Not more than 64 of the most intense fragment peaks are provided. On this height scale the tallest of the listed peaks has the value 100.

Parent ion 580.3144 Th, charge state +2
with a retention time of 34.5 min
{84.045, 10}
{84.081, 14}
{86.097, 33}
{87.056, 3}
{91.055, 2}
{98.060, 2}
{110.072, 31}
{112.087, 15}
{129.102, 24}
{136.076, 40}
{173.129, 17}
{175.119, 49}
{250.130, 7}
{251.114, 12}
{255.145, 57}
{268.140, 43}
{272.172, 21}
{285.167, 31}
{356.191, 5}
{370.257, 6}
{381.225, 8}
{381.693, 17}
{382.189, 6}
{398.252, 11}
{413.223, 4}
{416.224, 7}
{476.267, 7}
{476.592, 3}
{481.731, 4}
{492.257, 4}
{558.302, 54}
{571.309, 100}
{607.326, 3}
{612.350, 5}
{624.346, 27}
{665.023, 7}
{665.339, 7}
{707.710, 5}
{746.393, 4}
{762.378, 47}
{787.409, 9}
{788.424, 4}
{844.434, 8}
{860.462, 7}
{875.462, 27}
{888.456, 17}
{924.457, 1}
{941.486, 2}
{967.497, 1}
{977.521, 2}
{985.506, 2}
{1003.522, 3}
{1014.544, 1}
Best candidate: QRLPEYTPR
Estimated probability: 0.99
Modifications: none
Chemical formula: C51H82N16O15
Calculated monoisotopic mass: 1158.6146 Da
Matched intensity: 70%
Species: Mus musculus
Neutral mass: 1158.614 Da
Peptide ends: one end was not made by the enzyme
Assignments:
175.119  y1+ +R
272.172  y2+ +P
762.378  y6+
381.693  y6++
875.462  y7+ +L
285.167  b2+ +QR
398.252  b3+ +L
624.346  b5+ +PE
787.409  b6+ +Y
888.456  b7+ +T
985.506  b8+ +P
255.145  y2-NH3+
356.191  y3-NH3+
1014.544  y8-NH3+
268.140  b2-NH3+
381.225  b3-NH3+
607.326  b5-NH3+
967.497  b8-H2O+
370.257  a3+
860.462  a7+
571.309  precursor-H2O++
84.045  immonium E-H2O
86.097  immonium L/I
112.087  immonium R-NH3
136.076  immonium Y

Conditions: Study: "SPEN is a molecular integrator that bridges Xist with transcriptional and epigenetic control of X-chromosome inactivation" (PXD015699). Sample: Mus musculus. The enzyme used for digestion was trypsin. Acquisition: HCD on Q Exactive HF-X.